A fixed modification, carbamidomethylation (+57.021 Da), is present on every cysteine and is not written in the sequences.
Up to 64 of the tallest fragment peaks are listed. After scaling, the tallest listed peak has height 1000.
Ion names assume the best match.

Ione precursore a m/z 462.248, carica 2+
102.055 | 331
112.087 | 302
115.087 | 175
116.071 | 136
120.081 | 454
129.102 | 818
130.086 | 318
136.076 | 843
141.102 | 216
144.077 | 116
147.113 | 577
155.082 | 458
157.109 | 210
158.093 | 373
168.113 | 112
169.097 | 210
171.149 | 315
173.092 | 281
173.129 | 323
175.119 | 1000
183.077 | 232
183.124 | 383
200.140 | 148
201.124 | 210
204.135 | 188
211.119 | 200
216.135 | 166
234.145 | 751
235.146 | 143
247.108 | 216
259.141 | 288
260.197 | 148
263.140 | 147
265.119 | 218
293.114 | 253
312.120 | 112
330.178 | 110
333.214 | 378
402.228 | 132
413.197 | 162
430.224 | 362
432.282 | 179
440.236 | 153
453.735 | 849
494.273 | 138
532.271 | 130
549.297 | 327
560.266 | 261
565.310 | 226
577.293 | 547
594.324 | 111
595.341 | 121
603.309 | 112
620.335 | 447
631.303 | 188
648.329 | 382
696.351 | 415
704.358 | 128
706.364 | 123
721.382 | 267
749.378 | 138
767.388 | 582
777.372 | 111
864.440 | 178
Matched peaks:
175.119	y1
494.273	y4
565.310	y5
696.351	y6
767.388	y7
430.224	b4
577.293	b5
648.329	b6
749.378	b7
157.109	y1-H2O
158.093	y1-NH3
259.141	y2-NH3
330.178	y3-NH3
211.119	b2-NH3
413.197	b4-NH3
560.266	b5-NH3
631.303	b6-NH3
402.228	a4
549.297	a5
620.335	a6
721.382	a7
453.735	prec-NH3++
112.087	immonium R-NH3
120.081	immonium F
Match: RAMAFATR
Est. probability: 99%
Elemental formula: C39H66N14O10S
Monoisotopic mass: 922.4807 Da
Bond coverage: 7 of 7
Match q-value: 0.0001
Source protein: Large ribosomal subunit protein bL20 (rplT, Q8RGH2)

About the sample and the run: Species: Fusobacterium nucleatum subsp. nucleatum ATCC 23726. Sample conditions: strain: ATCC 23726; material: cells; genome: NZ_CP028109.1. Protein cleavage by trypsin. Run on Orbitrap Fusion, fragmented with HCD.